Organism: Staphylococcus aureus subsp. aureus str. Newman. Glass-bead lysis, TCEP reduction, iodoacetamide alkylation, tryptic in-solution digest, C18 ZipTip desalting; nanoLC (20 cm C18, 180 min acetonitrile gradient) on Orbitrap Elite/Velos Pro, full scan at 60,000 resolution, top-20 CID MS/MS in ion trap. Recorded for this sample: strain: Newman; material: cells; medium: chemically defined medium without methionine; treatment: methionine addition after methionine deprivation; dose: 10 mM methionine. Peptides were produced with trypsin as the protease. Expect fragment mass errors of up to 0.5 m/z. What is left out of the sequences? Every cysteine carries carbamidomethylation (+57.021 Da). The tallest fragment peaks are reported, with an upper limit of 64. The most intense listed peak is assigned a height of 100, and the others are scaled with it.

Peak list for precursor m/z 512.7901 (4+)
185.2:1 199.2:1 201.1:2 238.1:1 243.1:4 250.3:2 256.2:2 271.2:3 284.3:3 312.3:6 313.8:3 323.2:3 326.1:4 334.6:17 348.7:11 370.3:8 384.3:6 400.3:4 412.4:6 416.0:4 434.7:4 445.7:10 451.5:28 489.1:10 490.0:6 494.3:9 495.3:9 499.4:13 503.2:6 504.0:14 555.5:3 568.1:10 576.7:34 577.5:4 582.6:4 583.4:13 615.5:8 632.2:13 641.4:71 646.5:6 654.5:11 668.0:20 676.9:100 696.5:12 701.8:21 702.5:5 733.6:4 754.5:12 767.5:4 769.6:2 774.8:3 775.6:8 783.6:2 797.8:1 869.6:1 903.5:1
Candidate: IK[+8.0142]DAFLAELK[+8.0142]EQFSQVR[+10.0083] (0.99)
Modified residues: a heavy SILAC label on K2, a heavy SILAC label on K10 and a heavy SILAC label on R17
Molecular formula: C74[13C]18H148N16[15N]8O27
Calculated mass: 2047.1312 Da
Explained intensity: 60%
Source protein: Putative aldehyde dehydrogenase (SAV2122, Q99SD6)
Protein positions: 291-307
Residues the ladder does not order: I1-F5, L9-K10, E11-Q12
What each peak is:
185.2 1 y1
199.2 1 ?
201.1 2 ?
238.1 1 ?
243.1 4 ?
250.3 2 ?
256.2 2 ?
271.2 3 ?
284.3 3 y2
312.3 6 ?
313.8 3 ?
323.2 3 ?
326.1 4 ?
334.6 17 ?
348.7 11 b6++
370.3 8 ?
384.3 6 b7++
400.3 4 ?
412.4 6 y3
416.0 4 ?
434.7 4 ?
445.7 10 ?
451.5 28 ?
489.1 10 ?
490.0 6 ?
494.3 9 ?
495.3 9 ?
499.4 13 y4
503.2 6 ?
504.0 14 ?
555.5 3 ?
568.1 10 y9-H2O++
576.7 34 y9++
577.5 4 ?
582.6 4 ?
583.4 13 b5
615.5 8 ?
632.2 13 ?
641.4 71 y10++
646.5 6 y5
654.5 11 ?
668.0 20 y11-H2O++
676.9 100 y11++
696.5 12 b6
701.8 21 b12++
702.5 5 ?
733.6 4 y12++
754.5 12 ?
767.5 4 b7
769.6 2 ?
774.8 3 ?
775.6 8 b13++
783.6 2 ?
797.8 1 ?
869.6 1 ?
903.5 1 y7